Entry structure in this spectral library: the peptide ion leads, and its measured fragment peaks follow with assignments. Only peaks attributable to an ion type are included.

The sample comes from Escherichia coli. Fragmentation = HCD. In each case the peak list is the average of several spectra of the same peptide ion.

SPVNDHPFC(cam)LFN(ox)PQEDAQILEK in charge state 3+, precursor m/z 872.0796
	pic 101.071 intensité 28 "immonium Q"
	pic 110.072 intensité 47 "immonium H"
	pic 120.081 intensité 100 "immonium F"
	pic 129.103 intensité 46 "y1-H2O"
	pic 130.087 intensité 32 "y1-NH3"
	pic 147.113 intensité 48 "y1"
	pic 157.098 intensité 23 "a2"
	pic 185.092 intensité 35 "b2"
	pic 258.145 intensité 28 "y2-H2O"
	pic 276.156 intensité 18 "y2"
	pic 315.131 intensité 13 "internal DAQ"
	pic 329.146 intensité 13 "internal VND"
	pic 355.162 intensité 16 "internal PQE"
	pic 389.240 intensité 23 "y3"
	pic 438.705 intensité 14 "b8-H2O++"
	pic 470.188 intensité 19 "internal PQED"
	pic 502.327 intensité 13 "y4"
	pic 513.235 intensité 13 "b5"
	pic 622.297 intensité 21 "a6"
	pic 650.288 intensité 36 "b6"
	pic 669.282 intensité 24 "internal PQEDAQ"
	pic 701.425 intensité 12 "y6"
	pic 816.451 intensité 16 "y7"
	pic 894.413 intensité 20 "b8"
	pic 945.501 intensité 21 "y8"
	pic 1170.595 intensité 30 "y10"
	pic 1300.630 intensité 20 "y11"
ID confidence: near certain

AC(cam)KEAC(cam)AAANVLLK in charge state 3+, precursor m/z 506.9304
	pic 102.056 intensité 7 "immonium E"
	pic 129.103 intensité 67 "y1-H2O"
	pic 130.087 intensité 29 "y1-NH3"
	pic 147.113 intensité 57 "y1"
	pic 242.187 intensité 7 "y2-H2O"
	pic 257.125 intensité 6 "internal AAN"
	pic 260.198 intensité 52 "y2"
	pic 285.157 intensité 43 "internal ANV"
	pic 327.204 intensité 24 "internal NVL"
	pic 328.202 intensité 6 "internal NVL iso1"
	pic 356.193 intensité 7 "internal AANV"
	pic 373.282 intensité 45 "y3"
	pic 398.243 intensité 21 "internal ANVL"
	pic 472.350 intensité 24 "y4"
	pic 569.367 intensité 9 "y5-NH3"
	pic 586.394 intensité 56 "y5"
	pic 640.403 intensité 11 "y6-NH3"
	pic 657.431 intensité 100 "y6"
	pic 728.468 intensité 28 "y7"
	pic 799.504 intensité 9 "y8"
ID confidence: near certain

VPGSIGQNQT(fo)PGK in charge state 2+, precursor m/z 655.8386
	pic 101.071 intensité 8 "immonium Q"
	pic 129.102 intensité 45 "y1-H2O"
	pic 130.086 intensité 9 "y1-NH3"
	pic 147.113 intensité 23 "y1"
	pic 155.081 intensité 22 "internal PG"
	pic 169.133 intensité 23 "a2"
	pic 197.128 intensité 16 "b2"
	pic 204.134 intensité 18 "y2"
	pic 224.106 intensité 12 "internal PGS-H2O"
	pic 242.113 intensité 24 "internal PGS"
	pic 254.150 intensité 8 "b3"
	pic 283.177 intensité 7 "y3-H2O"
	pic 299.171 intensité 23 "internal IGQ"
	pic 301.187 intensité 91 "y3"
	pic 313.187 intensité 7 "a4"
	pic 315.166 intensité 21 "internal GSIG"
	pic 323.172 intensité 9 "b4-H2O"
	pic 341.182 intensité 17 "b4"
	pic 355.198 intensité 7 "internal PGSI"
	pic 597.299 intensité 42 "y12-H2O++"
	pic 606.304 intensité 100 "y12++"
	pic 646.838 intensité 24 "prec-H2O++"
	pic 672.331 intensité 7 "y6"
	pic 857.411 intensité 33 "y8"
	pic 952.483 intensité 14 "y9-H2O"
	pic 970.493 intensité 10 "y9"
	pic 1096.533 intensité 6 "y11-H2O"
	pic 1114.548 intensité 27 "y11"
	pic 1211.598 intensité 20 "y12"
ID confidence: near certain